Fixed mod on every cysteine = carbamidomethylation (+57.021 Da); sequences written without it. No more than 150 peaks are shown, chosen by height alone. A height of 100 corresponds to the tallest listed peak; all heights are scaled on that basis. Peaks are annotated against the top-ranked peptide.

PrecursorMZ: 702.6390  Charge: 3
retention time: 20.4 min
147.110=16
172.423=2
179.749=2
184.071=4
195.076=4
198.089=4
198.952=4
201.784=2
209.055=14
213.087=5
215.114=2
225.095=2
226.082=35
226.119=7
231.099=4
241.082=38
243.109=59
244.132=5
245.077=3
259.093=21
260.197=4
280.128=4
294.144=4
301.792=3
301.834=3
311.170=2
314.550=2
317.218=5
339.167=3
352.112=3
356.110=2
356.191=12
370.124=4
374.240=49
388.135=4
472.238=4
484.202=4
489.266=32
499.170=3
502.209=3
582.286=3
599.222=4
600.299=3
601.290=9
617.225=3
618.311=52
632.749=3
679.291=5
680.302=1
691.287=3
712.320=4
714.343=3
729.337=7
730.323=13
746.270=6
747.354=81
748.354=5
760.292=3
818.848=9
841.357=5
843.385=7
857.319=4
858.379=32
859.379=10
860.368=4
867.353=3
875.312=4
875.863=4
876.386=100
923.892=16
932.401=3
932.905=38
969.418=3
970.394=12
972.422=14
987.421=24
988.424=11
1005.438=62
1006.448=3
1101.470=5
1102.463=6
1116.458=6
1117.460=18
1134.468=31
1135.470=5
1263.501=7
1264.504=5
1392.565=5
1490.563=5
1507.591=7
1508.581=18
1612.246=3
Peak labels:
* 147.110 = y1 +K
* 260.197 = y2 +I
* 317.218 = y3 +G
* 374.240 = y4 +G
* 489.266 = y5 +D
* 618.311 = y6 +E
* 747.354 = y7 +E
* 876.386 = y8 +E
* 1005.438 = y9 +E
* 1134.468 = y10 +E
* 1392.565 = y12 +EE
* 1507.591 = y13 +D
* 875.863 = y15^2+ +DK
* 932.401 = y16^2+ +L
* 243.109 = b2 +NQ
* 356.191 = b3 +L
* 714.343 = b6 +DKD
* 843.385 = b7 +E
* 972.422 = b8 +E
* 1101.470 = b9 +E
* 472.238 = y5-NH3
* 600.299 = y6-H2O
* 601.290 = y6-NH3
* 729.337 = y7-H2O
* 730.323 = y7-NH3
* 858.379 = y8-H2O
* 987.421 = y9-H2O
* 1116.458 = y10-H2O
* 1117.460 = y10-NH3
* 1490.563 = y13-NH3
* 867.353 = y15-NH3^2+
* 923.892 = y16-NH3^2+
* 225.095 = b2-H2O
* 226.082 = b2-NH3
* 339.167 = b3-NH3
* 582.286 = b5-NH3
* 215.114 = a2
* 231.099 = internal-EE-CO
* 241.082 = internal-EE-H2O
* 244.132 = internal-DK
* 245.077 = internal-DE
* 259.093 = internal-EE
* 370.124 = internal-EEE-H2O
* 388.135 = internal-EEE
* 748.354 = y7 M+1
* 859.379 = y8-H2O M+1
* 988.424 = y9-H2O M+1
* 1006.448 = y9 M+1
* 1135.470 = y10 M+1
Rank 1: NQLDKDEEEEEEEDGGIK
Reliability: 99%
Mods: none
Elemental formula: C84H132N22O41
Monoisotopic mass: 2104.8920 Da
Error: +1.5 ppm
Bonds covered: 15 of 17
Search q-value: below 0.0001
Taxon: Sordaria macrospora
Neutral mass: 2104.895 Da
Order not shown by the fragments: N1-Q2, D4-K5

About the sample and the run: This one is from Sordaria macrospora. Conditions of this sample: strain: R19027 (wild type); genotype: wild type; genome: PRJNA391581; material: mycelium; time: 7 days; medium: BMM liquid medium; method: trypsin digestion, pH 8. Digestion was done with trypsin.